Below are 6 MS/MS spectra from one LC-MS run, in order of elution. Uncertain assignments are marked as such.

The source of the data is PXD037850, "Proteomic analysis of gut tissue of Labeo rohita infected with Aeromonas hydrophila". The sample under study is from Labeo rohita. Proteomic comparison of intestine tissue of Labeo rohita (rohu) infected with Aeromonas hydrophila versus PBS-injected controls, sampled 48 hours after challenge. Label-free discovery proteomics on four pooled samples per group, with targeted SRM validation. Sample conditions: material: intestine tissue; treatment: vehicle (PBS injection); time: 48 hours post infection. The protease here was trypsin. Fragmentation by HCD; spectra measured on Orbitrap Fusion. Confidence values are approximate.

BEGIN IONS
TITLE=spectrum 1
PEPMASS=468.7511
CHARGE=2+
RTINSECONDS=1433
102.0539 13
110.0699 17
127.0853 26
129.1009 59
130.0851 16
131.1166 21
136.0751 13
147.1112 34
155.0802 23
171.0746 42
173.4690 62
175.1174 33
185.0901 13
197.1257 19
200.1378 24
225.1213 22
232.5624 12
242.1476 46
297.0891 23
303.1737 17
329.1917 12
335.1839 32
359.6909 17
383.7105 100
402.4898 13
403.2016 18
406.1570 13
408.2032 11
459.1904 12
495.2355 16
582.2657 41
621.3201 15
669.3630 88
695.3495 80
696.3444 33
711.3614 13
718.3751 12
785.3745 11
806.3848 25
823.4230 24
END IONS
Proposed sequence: LQISSSSSK
Confidence: 90%
Protein: Transposable element Tc1 transposase (H4Q32_000705, A0ABQ8LL45) | Protein's organism: Labeo rohita | Neutral mass: 935.488 Da
Matched peaks: 695.3495 = y7; 129.1009 = y1-H2O; 242.1476 = b2; 582.2657 = y6; 147.1112 = y1; 806.3848 = y8-NH3; 225.1213 = b2-NH3; 403.2016 = y8-H2O++; 495.2355 = y5; 130.0851 = y1-NH3; 408.2032 = y4

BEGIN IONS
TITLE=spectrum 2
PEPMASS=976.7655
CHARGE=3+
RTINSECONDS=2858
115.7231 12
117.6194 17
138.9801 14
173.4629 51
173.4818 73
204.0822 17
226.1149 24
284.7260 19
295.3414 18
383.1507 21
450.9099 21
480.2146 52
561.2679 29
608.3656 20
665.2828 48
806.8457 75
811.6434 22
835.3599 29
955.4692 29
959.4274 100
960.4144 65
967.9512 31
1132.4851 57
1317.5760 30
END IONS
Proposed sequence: no confident match
Neutral mass: 2927.275 Da

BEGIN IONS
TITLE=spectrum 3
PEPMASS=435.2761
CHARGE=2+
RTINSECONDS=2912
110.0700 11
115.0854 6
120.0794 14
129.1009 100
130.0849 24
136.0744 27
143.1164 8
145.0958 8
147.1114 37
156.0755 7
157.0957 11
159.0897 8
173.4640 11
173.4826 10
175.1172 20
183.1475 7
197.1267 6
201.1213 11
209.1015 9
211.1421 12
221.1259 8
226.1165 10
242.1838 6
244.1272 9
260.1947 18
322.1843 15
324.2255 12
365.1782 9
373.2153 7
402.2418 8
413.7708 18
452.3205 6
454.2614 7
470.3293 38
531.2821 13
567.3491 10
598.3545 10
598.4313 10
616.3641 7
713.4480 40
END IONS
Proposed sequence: no peptide assigned
Neutral mass: 868.538 Da

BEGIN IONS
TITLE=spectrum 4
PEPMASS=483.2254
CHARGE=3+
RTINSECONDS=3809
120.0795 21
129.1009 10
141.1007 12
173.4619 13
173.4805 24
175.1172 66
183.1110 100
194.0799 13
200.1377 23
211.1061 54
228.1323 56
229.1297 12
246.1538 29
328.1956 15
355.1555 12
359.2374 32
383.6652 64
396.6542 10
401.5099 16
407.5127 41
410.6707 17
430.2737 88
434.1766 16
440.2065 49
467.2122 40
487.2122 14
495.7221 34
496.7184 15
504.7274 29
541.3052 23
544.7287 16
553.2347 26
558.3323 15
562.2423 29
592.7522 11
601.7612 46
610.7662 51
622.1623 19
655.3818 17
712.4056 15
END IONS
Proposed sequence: not identified
Neutral mass: 1446.654 Da

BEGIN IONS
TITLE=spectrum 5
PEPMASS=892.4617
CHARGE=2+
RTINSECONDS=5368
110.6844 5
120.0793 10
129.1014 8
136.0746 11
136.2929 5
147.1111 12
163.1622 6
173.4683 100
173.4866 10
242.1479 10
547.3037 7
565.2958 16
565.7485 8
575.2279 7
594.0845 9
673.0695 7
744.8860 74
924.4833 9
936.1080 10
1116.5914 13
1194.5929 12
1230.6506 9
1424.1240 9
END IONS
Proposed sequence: not identified
Neutral mass: 1782.909 Da

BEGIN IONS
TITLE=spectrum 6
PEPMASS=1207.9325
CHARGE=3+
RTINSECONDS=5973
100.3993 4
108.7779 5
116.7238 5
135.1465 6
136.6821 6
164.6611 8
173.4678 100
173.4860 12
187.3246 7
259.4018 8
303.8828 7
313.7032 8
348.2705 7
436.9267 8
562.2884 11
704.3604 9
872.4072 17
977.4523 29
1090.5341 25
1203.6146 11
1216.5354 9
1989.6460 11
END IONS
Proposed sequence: IYTHEDLPSLATDAIITGGMDGFILGSEAASSNVR
Confidence: 60%
Neutral mass: 3620.776 Da
Matched peaks: 977.4523 = y10; 1090.5341 = y11; 872.4072 = b7; 562.2884 = y5; 1203.6146 = y12; 704.3604 = y7